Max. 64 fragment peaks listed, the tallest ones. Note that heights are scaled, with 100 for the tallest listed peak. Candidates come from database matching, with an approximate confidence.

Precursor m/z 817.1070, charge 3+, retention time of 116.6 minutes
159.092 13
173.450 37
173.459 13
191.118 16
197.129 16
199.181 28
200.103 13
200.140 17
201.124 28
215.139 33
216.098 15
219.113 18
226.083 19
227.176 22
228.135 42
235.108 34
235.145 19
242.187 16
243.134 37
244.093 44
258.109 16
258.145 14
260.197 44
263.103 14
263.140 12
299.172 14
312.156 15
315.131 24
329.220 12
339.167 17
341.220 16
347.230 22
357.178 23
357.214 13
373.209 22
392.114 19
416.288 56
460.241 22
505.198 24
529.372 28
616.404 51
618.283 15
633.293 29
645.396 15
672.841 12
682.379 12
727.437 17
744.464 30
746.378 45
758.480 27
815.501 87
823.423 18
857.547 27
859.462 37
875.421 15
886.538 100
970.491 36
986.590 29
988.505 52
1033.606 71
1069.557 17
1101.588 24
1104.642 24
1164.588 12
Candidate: LKDM(+15.99)ELIELNEAFAAQSLGVIK as its M+1 isotope, 90%
Modified residues: oxidation on M4
Cleavages seen: 16 of 21
Observed mass: 2448.299 Da (M+1 peak)
Order taken from the database: L1-K2, M4-E5, N10-E11, G19-V20, I21-K22
Peak identities:
y2 260.197
y4 416.288
y5 529.372
y6 616.404
y7 744.464
y8 815.501
y9 886.538
y10 1033.606
y11 1104.642
b2 242.187
b3 357.214
b5 633.293
b6 746.378
b7 859.462
b8 988.505
b9 1101.588
b11^2 672.841
y7-NH3 727.437
b6-CH4SO 682.379
b8-H2O 970.491
a3 329.220
internal AF-CO 191.118
internal LI-CO 199.181
internal AQ 200.103
internal LN-CO 200.140
internal SL 201.124
internal EL-CO 215.139
internal QS 216.098
internal AF 219.113
internal NE-H2O 226.083
internal LI 227.176
internal LN 228.135
internal EL 243.134
internal NE 244.093
internal SLG 258.145
internal NEA 315.131
internal ELN-H2O 339.167
internal ELN 357.178
internal DM(+15.99)E 392.114
internal DM(+15.99)EL 505.198
Looks chimeric with: DFSSEVFSYLSPEK/2 at m/z 817.88, with b2 263.103, y3 373.209, y4 460.241, y7 823.423, y9 1069.557

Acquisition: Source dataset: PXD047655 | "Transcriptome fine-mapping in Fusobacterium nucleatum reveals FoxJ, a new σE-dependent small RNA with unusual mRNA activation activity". Biological source: Fusobacterium nucleatum subsp. nucleatum ATCC 23726. Digestion was done with trypsin. Instrument: Orbitrap Fusion; fragmentation: HCD.